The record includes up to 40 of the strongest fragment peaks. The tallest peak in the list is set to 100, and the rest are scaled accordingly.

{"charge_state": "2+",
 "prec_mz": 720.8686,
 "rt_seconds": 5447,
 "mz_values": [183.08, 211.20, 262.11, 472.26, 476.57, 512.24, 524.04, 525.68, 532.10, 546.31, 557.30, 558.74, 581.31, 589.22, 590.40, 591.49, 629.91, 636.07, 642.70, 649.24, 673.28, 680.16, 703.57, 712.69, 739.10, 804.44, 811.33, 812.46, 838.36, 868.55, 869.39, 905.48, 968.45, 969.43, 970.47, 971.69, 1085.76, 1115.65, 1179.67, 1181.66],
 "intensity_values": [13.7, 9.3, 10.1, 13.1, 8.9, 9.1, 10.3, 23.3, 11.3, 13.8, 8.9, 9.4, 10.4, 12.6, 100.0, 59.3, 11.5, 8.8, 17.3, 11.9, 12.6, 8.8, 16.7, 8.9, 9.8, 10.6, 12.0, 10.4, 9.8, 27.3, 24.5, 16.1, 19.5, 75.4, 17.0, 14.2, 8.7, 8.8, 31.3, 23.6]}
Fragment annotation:
mz,ion
262.11,b2
472.26,b4
546.31,y5-NH3
590.40,y11 2+
811.33,y7
868.55,y8
969.43,y9
970.47,y9 isotope
1179.67,y11
Proposed sequence: FNPITGTM[Oxidation]LAGFR (confidence 0.65); another sequence or form (confidence 0.35)

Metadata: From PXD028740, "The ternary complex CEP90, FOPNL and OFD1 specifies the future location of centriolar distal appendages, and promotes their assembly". The sample derives from Homo sapiens. Conditions of this sample: strain: HEK293 Flp-In T-REx; material: centrosome-nucleus complexes; extract: streptavidin pull-down (BioID). The sample was digested using trypsin. MS/MS on Orbitrap Fusion, fragmentation by CID. Expect fragment mass errors of up to 0.5 m/z.